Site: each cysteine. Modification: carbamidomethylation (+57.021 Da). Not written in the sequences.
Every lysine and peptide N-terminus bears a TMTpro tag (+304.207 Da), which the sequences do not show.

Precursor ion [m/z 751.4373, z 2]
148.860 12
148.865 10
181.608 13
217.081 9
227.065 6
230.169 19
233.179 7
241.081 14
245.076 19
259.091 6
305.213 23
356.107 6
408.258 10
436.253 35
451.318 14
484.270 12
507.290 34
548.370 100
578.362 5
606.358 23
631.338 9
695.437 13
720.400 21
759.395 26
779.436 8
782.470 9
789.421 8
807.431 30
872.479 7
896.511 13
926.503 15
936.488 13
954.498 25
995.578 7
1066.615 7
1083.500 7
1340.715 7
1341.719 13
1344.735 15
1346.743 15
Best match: MAVNSFPK - firm
Precursor mass error: -1.3 ppm
Bond coverage: 7 of 7
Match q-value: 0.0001
Residues the ladder does not order: none
Labelled peaks:
y2	548.370
b1	436.253
b2	507.290
b5	807.431
b6	954.498
b3	606.358
cleaved tag	305.213
b4	720.400
a6	926.503
y1	451.318
y3	695.437
b6-H2O	936.488
y5	896.511
a1	408.258
y4	782.470
b5-H2O	789.421
a5	779.436
y7	1066.615
y6	995.578
a3	578.362

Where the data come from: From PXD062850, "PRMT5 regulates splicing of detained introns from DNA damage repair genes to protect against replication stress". Source species: Homo sapiens. Sample details: material: Merkel cell carcinoma cells. Proteolysis: trypsin. Setup: Orbitrap Eclipse, HCD.